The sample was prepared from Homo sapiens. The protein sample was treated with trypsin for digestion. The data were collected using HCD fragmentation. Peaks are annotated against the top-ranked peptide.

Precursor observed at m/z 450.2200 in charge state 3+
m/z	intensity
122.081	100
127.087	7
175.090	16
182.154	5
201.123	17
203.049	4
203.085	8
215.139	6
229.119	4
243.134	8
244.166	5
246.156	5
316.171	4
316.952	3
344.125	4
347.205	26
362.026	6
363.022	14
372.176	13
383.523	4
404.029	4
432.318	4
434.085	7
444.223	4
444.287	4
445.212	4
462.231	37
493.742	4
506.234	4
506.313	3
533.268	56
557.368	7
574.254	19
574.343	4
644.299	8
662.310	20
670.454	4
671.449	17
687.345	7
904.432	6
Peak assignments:
  246.156 y2 +AR
  347.205 y3 +T
  462.231 y4 +D
  533.268 y5 +A
  662.310 y6 +E
  904.432 y8 +EL
  203.085 b2 +AM
  316.171 b3 +L
  445.212 b4 +E
  574.254 b5 +E
  687.345 b6 +L
  444.223 y4-H2O
  644.299 y6-H2O
  175.090 a2
  215.139 internal-LE-CO
  243.134 internal-LE
  372.176 internal-LEE
Match: AMLEELEADTAR
Probability: 99%
Formula: C55H93N15O22S
Theoretical neutral mass: 1347.6340 Da
Precursor mass error: +3.1 ppm
Backbone bonds with an ion: 9 of 11
Protein: E3 ubiquitin-protein ligase TRIM62 (TRIM62, Q9BVG3)
Residues: 195-206
Neutral mass: 1347.638 Da
Residues whose order the peaks leave open: A1-M2, A11-R12